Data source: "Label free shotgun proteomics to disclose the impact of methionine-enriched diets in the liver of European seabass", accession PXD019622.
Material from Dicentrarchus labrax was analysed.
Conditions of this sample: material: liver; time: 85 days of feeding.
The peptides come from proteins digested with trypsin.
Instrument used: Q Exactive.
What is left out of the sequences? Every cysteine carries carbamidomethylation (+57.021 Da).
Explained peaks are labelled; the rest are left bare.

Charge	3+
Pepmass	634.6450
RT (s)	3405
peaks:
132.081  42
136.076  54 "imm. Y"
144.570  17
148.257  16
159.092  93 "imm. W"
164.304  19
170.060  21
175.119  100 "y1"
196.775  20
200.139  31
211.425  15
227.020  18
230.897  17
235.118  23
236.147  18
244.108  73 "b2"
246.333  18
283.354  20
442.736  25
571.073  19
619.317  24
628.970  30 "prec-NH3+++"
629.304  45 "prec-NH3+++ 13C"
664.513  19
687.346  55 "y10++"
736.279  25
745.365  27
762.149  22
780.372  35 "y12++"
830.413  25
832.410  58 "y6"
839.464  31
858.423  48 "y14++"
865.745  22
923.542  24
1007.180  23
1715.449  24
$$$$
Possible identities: {"WGVADHTFRPPYYHR": "fairly confident, 90%"}
Monoisotopic mass: 1900.9121 Da; Precursor mass error: +0.5 ppm; Share of listed intensity explained: 49%; Protein match: Homogentisate 1,2-dioxygenase (hgd, A0A8C4HIJ2); Precursor neutral mass: 1900.913 Da; Order taken from the database: A4-D5, H6-R9, P10-H14